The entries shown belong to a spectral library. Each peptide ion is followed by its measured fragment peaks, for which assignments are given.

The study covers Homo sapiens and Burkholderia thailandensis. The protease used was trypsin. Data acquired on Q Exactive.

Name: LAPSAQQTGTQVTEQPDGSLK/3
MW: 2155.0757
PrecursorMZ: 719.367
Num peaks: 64
101.071 22 immonium Q
129.066 5
129.102 9 y1-H2O
147.113 9 y1
157.134 25 a2
183.113 6
185.092 11 int PS
185.129 22 b2
203.103 10 int TE-CO
212.103 6 int QT-H2O
213.087 6 int PD
230.114 7 int QT
231.098 12 int TE
238.118 10
240.098 9
242.113 5
260.197 6 y2
287.134 6 int SAQ
308.668 7 y6++
326.658 6
359.156 8 int TEQ
363.692 6 y7-H2O++
370.174 7
377.180 13
384.188 17 int PSAQ
385.693 11
386.190 11
404.250 26 y4
430.229 5 int TQVT
441.207 21
450.215 5
469.238 5
470.225 6 int PDGSL
488.241 6
499.748 10
512.247 14 int PSAQQ
519.277 7 y5
541.265 5
550.273 11
568.309 8 b6
592.304 7 y11-H2O++
595.283 8
598.316 8 y6-H2O
613.292 7 int PSAQQT
616.330 100 y6
652.313 6
696.368 8 b7
726.378 10 y7-H2O
727.365 33 y7-NH3
744.389 21 y7
753.353 9
771.367 6
855.423 8 y8-H2O
873.432 34 y8
881.413 8
899.421 13
956.472 6 y9-H2O
957.457 7 y9-NH3
974.480 75 y9
998.491 6
999.501 12
1065.527 6 b11-H2O
1073.549 25 y10
1083.550 10 b11
Reliability: 0.99

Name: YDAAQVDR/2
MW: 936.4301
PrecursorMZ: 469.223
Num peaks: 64
101.071 9 immonium Q
102.055 9
110.071 10
115.087 5 int AA-CO
119.049 8
120.081 16
129.066 6
129.102 37
130.086 9
131.082 6
136.076 100 immonium Y
143.082 9 int AA
143.118 29
147.113 7
158.092 6 y1-NH3
159.076 6
171.112 10
173.092 7
175.119 52 y1
180.102 5
201.087 8
207.113 6
209.092 5
210.025 5
228.134 6 int QV
233.092 16
251.102 20 a2
268.165 5
279.098 34 b2
288.203 5
290.145 10 y2
296.159 9
350.134 10 b3
368.686 5
369.180 9
375.165 6
380.839 5
389.214 14 y3
404.698 19
417.256 11
431.213 6
436.889 7
442.710 6
451.261 6
459.767 5
460.232 6
460.736 8
474.708 6
476.247 28
483.256 6
497.735 5
498.223 8
517.273 22 y4
529.731 9
530.226 8
533.765 9
559.285 15
588.312 20 y5
623.282 19
659.347 48 y6
679.430 5
744.356 5
764.356 8
774.377 37 y7
Reliability: 0.99

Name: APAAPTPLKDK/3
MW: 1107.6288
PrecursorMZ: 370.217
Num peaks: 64
115.087 17 int AA-CO
129.102 39 y1-H2O
130.087 11 y1-NH3
136.076 5
141.102 73 a2
143.082 10 int AA
147.113 14 y1
153.102 4
155.100 28
169.097 67 b2
171.113 27 int PT-CO
183.149 9 int PL-CO
196.618 36
199.108 30 int PT
199.180 5
205.623 13
211.143 8 int PL
226.118 4
232.137 11
240.134 54 b3
242.186 4 int LK
244.129 5 y2-H2O
257.142 16
259.142 4
262.140 20 y2
283.176 6 a4
285.010 8
291.684 8 y5-H2O++
292.182 4
300.689 39 y5++
311.171 25 b4
331.863 15
337.186 9 int PAAP
339.239 11 int PLK
340.534 14
340.869 20
342.207 6 y6-H2O++
346.538 34 y10+++
355.070 11
372.224 7 y3-H2O
377.726 7
390.235 27 y3
394.210 7
399.739 33 y7++
408.225 4 b5
416.224 7
420.224 10
426.253 4 y8-H2O++
435.257 11 y8++
438.235 10 int PAAPT
454.264 12 int PLKD
470.777 4 y9++
471.277 5
472.278 5
503.319 25 y4
513.278 11
519.301 6 y10++
582.359 10 y5-H2O
600.371 100 y5
701.416 11 y6
711.402 7
780.457 4 y7-H2O
798.471 25 y7
869.507 7 y8
Reliability: 0.99

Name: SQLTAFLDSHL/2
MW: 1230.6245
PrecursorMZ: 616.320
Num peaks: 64
101.071 2 immonium Q
105.066 34
110.072 8 immonium H
120.081 3 immonium F
157.134 1
164.034 3
171.077 2
173.092 2 int TA
181.061 17
187.145 2 int LT-CO
188.103 4 a2
197.129 2 int LT-H2O
198.087 3 b2-H2O
199.071 11 b2-NH3
215.139 5 int LT
216.098 100 b2
225.098 8 int SH
251.150 2 y2-H2O
268.166 3
269.161 21 y2
284.161 3
311.172 2 b3-H2O
312.156 3 b3-NH3
320.160 3 int TAF
329.182 12 b3
338.183 2 y3-H2O
340.126 2 int DSH
356.193 17 y3
376.188 1 int FLD
395.192 2
412.220 3 b4-H2O
430.229 4 b4
433.245 1 int LTAF
453.210 3 y4-H2O
465.244 1
466.231 2
471.220 14 y4
483.256 3 b5-H2O
499.770 2 y9-H2O++
501.265 1 b5
563.799 2 y10-H2O++
572.286 3
582.268 2
584.305 12 y5
600.281 3
607.310 1 precursor-H2O++
618.288 1
643.327 3
671.314 3
713.362 2 y6-H2O
731.372 22 y6
744.369 3
754.354 3
772.360 4
784.408 2
790.370 1
802.410 21 y7
857.452 2
867.438 3
885.448 7 y8-H2O
903.458 32 y8
998.534 5 y9-H2O
1016.543 26 y9
1127.565 1 y10-NH3
Reliability: 0.99